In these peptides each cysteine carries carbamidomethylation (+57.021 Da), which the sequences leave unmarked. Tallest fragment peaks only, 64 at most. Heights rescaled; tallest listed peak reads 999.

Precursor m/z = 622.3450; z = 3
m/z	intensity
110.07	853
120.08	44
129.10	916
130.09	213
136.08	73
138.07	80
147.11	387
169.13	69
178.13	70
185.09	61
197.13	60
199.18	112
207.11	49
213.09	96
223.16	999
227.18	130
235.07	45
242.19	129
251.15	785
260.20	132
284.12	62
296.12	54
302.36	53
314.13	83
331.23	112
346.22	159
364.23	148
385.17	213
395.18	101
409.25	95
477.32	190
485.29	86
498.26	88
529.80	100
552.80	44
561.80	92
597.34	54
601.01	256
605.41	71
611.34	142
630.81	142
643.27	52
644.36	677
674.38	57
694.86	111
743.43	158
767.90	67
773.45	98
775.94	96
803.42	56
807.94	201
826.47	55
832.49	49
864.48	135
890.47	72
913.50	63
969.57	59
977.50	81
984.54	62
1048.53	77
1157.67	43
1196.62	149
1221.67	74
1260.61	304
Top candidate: HILLKPDASM(+15.99)VPSEAIK
How sure: 99%
Formula: C83H141N21O25S | Bonds covered: 13 of 16 | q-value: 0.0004 | From protein: Chaperone SurA (surA, Q5ZYR3) | Position in protein: 288-304 | Neutral mass: 1864.013 Da | Order not shown by the fragments: P6-D7, P12-E14
Ions assigned:
| m/z | ion |
|---|---|
| 223.16 | a2 |
| 129.10 | y1-H2O |
| 110.07 | imm H |
| 251.15 | b2 |
| 644.36 | y6 |
| 147.11 | y1 |
| 1260.61 | y12 |
| 601.01 | p-CH4SO^3 |
| 130.09 | y1-NH3 |
| 385.17 | int(PSEA) |
| 807.94 | y15^2 |
| 477.32 | b4 |
| 346.22 | b3-H2O |
| 743.43 | y7 |
| 1196.62 | y12-CH4SO |
| 364.23 | b3 |
| 630.81 | y12^2 |
| 611.34 | b11^2 |
| 864.48 | y16^2 |
| 260.20 | y2 |
| 227.18 | int(IL) |
| 242.19 | y2-H2O |
| 331.23 | y3 |
| 199.18 | int(IL-CO) |
| 694.86 | y13^2 |
| 213.09 | int(PD) |
| 775.94 | y15-CH4SO^2 |
| 409.25 | b7^2 |
| 561.80 | b10^2 |
| 498.26 | int(PSEAI) |
| 314.13 | int(PSE) |
| 977.50 | y9 |
| 1048.53 | y10 |
| 1221.67 | b11 |
| 890.47 | y8 |
| 605.41 | b5 |
| 169.13 | int(VP-CO) |
| 767.90 | b14^2 |
| 913.50 | y9-CH4SO |
| 284.12 | int(PDA) |
| 984.54 | y10-CH4SO |
| 185.09 | int(PS) |
| 197.13 | int(VP) |
| 803.42 | b15^2 |
| 826.47 | y8-CH4SO |
| 296.12 | int(PSE-H2O) |
| 832.49 | y16-CH4SO^2 |
| 235.07 | int(SM(+15.99)) |
| 552.80 | b10-H2O^2 |
| 1157.67 | b11-CH4SO |

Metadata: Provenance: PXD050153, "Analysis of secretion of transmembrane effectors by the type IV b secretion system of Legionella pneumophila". The sample was prepared from Legionella pneumophila. Sucrose gradient membrane fractionation into 12 fractions, optional 8 M urea extraction, SDS-PAGE, in-gel trypsin/chymotrypsin digestion; Easy-nLC 1200 reversed phase 57 or 87 min gradient, Q Exactive HF data-dependent HCD. Proteolysis was carried out with trypsin. The experiment used HCD for fragmentation.